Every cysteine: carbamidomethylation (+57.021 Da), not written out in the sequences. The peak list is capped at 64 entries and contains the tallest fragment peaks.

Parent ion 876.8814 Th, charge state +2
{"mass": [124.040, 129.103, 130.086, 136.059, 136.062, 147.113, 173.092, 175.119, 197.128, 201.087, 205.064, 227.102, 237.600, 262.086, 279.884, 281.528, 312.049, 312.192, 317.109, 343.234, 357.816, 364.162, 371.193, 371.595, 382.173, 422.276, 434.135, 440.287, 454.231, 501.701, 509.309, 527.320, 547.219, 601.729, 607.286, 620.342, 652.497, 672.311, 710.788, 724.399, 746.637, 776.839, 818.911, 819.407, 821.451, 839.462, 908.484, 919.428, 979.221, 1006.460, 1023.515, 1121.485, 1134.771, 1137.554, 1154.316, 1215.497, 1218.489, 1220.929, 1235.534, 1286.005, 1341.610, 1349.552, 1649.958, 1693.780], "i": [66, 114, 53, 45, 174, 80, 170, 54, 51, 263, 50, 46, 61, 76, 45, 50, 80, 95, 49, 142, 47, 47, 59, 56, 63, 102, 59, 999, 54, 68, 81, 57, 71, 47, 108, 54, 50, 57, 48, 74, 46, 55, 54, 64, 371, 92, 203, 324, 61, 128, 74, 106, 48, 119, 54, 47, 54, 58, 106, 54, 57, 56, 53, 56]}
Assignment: AELGM[Oxidation]NDSPSQS[Phospho]PPVK
Estimated confidence: good
Other contenders: AELGM[Oxidation]NDSPS[Phospho]QSPPVK (speculative)
Too few site-determining ions to place the modification firmly.
Modified residues: oxidation on M5 and phosphorylation on S12
Calculated mass: 1751.7437 Da
Measured neutral mass: 1751.748 Da
Order taken from the database: A1-E2, L3-G4, P9-Q11, P14-V15
Fragment matches (top candidate): 147.113 = y1, 343.234 = y3, 440.287 = y4, 607.286 = y5, 919.428 = y8, 1006.460 = y9, 1121.485 = y10, 1235.534 = y11, 776.839 = y14 2+, 201.087 = b2, 371.193 = b4, 129.103 = y1-H2O, 130.086 = y1-NH3, 422.276 = y4-H2O, 509.309 = y5-H3PO4, 724.399 = y7-H3PO4, 821.451 = y8-H3PO4, 908.484 = y9-H3PO4, 1023.515 = y10-H3PO4, 1137.554 = y11-H3PO4, 1341.610 = y13-H3PO4, 454.231 = b5-CH4SO, 1215.497 = b12-H3PO4, 173.092 = a2, 197.128 = internal-PV, 205.064 = internal-GM[Oxidation], 262.086 = internal-M[Oxidation]N, 317.109 = internal-NDS, 434.135 = internal-GM[Oxidation]ND

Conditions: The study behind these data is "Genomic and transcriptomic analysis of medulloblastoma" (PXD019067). In terms of species, the sample is from Mus musculus. Experimental condition: material: cerebellar neural progenitor cells (primary culture); extract: phosphopeptides. Protein digestion was performed with trypsin. Spectrometer: LTQ Orbitrap Elite.